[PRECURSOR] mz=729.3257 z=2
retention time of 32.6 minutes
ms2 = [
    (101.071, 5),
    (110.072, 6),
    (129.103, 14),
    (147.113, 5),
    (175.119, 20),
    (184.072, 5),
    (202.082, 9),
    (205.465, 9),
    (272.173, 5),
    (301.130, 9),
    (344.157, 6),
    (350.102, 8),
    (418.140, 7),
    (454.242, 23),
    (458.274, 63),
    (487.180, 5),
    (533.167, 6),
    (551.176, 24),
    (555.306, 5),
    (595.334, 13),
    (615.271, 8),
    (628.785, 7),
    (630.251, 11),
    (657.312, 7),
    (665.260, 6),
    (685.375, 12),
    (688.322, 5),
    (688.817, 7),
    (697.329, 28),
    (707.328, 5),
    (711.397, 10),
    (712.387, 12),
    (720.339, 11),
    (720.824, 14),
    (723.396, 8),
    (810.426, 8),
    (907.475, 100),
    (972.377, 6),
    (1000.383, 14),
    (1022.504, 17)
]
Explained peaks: y1 +R (175.119); y4 +PSV (458.274); y5 +H (595.334); y7 +GA (723.396); y8 +S (810.426); y9 +P (907.475); y9++ (454.242); y10 +D (1022.504); y12++ +SM(+15.99) (628.785); b2 +(+57.02)-SG (202.082); b5 +SM(+15.99)D (551.176); b10 (1000.383); b2-H2O (184.072); b4-H2O (418.140); b5-CH4SO (487.180); b5-H2O (533.167); precursor-CH4SO++ (697.329); precursor-NH3++ (720.824); int(SM(+15.99)D) (350.102); immonium H (110.072)
Possible sequences:
1. (+57.02)-SGSM(+15.99)DPSGAHPSVR | 65%
2. another sequence or form | 35%
Neutral mass: 1456.637 Da

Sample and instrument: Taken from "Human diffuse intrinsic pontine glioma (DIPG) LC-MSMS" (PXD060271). Sample: Homo sapiens. The peptides come from proteins digested with trypsin. Fragmentation by HCD; spectra measured on Q Exactive HF.